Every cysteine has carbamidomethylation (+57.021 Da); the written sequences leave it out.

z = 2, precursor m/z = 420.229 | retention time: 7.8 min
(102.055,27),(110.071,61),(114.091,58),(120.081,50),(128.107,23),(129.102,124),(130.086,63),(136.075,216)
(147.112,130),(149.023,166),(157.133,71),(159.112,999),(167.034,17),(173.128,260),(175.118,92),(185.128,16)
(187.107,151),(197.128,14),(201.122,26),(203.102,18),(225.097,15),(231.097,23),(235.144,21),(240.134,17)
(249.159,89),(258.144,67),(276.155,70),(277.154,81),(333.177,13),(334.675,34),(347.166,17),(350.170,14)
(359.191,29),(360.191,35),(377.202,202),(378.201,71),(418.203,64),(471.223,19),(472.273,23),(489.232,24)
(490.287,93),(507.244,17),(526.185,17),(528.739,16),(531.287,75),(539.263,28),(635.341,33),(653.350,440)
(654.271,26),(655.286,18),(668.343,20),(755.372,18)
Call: SVYLTEK (confident, 99%)
Calculated mass: 838.4436 Da
Share of listed intensity explained: 70%
Bonds covered: 5 of 6
Protein match: LIM-type zinc finger-containing protein (DDB_G0290575, Q54FV6)
Protein positions: 260-266
Taxon: Dictyostelium discoideum
Precursor neutral mass: 838.443 Da
Order not fixed by the main ion series: S1-V2
Annotation: {"102.055": "E immonium", "129.102": "y(1)-H2O+", "130.086": "y(1)-NH3+", "136.075": "Y immonium", "147.112": "y(1)+", "159.112": "a(2)+", "187.107": "b(2)+", "203.102": "internal-TE-CO", "231.097": "internal-TE", "249.159": "internal-YL-CO", "258.144": "y(2)-H2O+", "276.155": "y(2)+", "277.154": "internal-YL", "350.170": "b(3)+", "359.191": "y(3)-H2O+", "360.191": "internal-YLT-H2O", "377.202": "y(3)+", "378.201": "internal-YLT", "472.273": "y(4)-H2O+", "490.287": "y(4)+", "507.244": "internal-YLTE", "635.341": "y(5)-H2O+", "653.350": "y(5)+"}

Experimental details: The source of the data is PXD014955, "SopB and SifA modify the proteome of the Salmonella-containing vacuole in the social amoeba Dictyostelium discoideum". Species listed for the study: Dictyostelium discoideum and Salmonella enterica subsp. enterica serovar Typhimurium str. 14028S. Conditions of this sample: fraction: gel slice 4. Digestion protease: trypsin. Fragmentation was carried out by HCD, with Q Exactive as the instrument.